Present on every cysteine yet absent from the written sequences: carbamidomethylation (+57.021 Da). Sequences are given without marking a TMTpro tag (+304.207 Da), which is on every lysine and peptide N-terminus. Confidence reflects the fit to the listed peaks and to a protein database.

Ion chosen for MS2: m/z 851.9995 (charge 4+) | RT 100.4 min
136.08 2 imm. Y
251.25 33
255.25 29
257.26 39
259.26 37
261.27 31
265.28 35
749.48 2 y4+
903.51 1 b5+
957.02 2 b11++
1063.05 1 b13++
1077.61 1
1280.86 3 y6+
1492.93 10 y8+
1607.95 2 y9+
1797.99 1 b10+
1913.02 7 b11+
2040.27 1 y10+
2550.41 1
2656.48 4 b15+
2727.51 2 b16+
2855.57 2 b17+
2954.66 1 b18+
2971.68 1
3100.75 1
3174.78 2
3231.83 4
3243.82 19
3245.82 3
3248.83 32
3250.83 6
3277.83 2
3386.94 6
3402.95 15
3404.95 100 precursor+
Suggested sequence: QILEDNYGQKDPDKVAQVK (probable, 90%)
Elemental formula: C127[13C]28H254N30[15N]8O45
Theoretical neutral mass: 3403.9457 Da
Explained intensity: 32%
Organism: Cricetulus griseus
Residues the ladder does not order: Q1-D5, N6-Q9, P12-D13, K14-V15

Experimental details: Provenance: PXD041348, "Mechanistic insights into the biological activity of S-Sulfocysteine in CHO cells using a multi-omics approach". The sample material stems from Cricetulus griseus. Conditions of this sample: run type: fraction series; strain: CHO-K1 GS; material: cells; extract: tryptic peptides, high pH reversed-phase fraction; fraction: fraction 3. The proteins underwent trypsin digestion. Source instrument: timsTOF Pro.